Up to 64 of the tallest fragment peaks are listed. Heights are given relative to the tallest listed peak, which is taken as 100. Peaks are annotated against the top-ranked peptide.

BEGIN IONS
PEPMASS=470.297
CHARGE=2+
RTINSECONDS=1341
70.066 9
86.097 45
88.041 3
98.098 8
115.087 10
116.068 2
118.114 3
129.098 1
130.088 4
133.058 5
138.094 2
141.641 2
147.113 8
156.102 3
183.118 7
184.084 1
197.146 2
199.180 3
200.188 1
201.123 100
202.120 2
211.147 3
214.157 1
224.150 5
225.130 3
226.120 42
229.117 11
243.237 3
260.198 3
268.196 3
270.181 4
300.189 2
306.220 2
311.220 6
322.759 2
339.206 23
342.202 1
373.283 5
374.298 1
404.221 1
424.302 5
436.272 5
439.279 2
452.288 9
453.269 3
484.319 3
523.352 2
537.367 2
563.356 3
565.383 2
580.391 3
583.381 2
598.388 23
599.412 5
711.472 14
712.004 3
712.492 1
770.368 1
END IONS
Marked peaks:
- y1 +K, 147.113
- y2 +L, 260.198
- y3 +L, 373.283
- y5 +PQ, 598.388
- y6 +L, 711.472
- b2 +DI, 229.117
- b3 +L, 342.202
- y1-NH3, 130.088
- y4-NH3, 484.319
- a1, 88.041
- a2, 201.123
- int(LP), 211.147
- int(PQ), 226.120
- int(LPQ), 339.206
- int(ILPQ), 452.288
- immonium P, 70.066
- immonium L/I, 86.097
Likeliest peptide: DILPQLLK - 99%
PTMs: none
Monoisotopic mass: 938.5801 Da
Matched intensity: 71%
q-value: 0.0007
Taxon: Apis mellifera
Order taken from the database: D1-I2, P4-Q5

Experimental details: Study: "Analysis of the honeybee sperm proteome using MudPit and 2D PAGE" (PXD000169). Sample from Apis mellifera. Conditions of this sample: material: sperm; time: adult male, 2-3 weeks after emergence; method: MudPIT, strong cation exchange then C18, Agilent QTOF. The digest was prepared with trypsin.